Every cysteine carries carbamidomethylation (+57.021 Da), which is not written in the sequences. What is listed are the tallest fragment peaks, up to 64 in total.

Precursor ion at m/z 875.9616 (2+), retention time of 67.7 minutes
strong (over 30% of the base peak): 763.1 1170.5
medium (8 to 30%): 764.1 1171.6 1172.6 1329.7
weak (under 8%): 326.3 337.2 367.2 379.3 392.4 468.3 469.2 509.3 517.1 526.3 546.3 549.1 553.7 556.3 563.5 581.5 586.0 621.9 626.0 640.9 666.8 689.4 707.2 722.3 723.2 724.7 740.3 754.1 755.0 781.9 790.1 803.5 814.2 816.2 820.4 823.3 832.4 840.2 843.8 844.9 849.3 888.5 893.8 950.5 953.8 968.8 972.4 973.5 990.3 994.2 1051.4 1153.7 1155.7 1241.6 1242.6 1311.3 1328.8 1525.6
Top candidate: LLPVSAPTPADYFFGR
Estimated probability: 99%
Close rivals: n/a
Mods: none | Mass error: -0.2 ppm | Intensity explained: 48% | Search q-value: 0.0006 | Protein match: Uncharacterized protein (TCDM_08028, V5BD50) | Location: 78-93 | Taxon: Trypanosoma cruzi | Residues whose order the peaks leave open: P3-V4, P7-T8, P9-D11, F14-R16
Annotation: y3 379.3; y4-17 509.3; y4 526.3; b6-18 563.5; y5 689.4; y14^2 763.1; y8 972.4; y8 iso1 973.5; y10 1170.5; y10 iso1 1171.6; y11 1241.6; y11 iso1 1242.6; y12 1328.8

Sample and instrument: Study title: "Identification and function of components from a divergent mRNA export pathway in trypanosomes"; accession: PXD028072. The specimen is from Trypanosoma cruzi Dm28c. Experimental condition: strain: Dm28c; genotype: wild type. Digestion protease: trypsin. Measurements were performed with LTQ Orbitrap XL ETD as the instrument. Fragment tolerance: 0.5 m/z.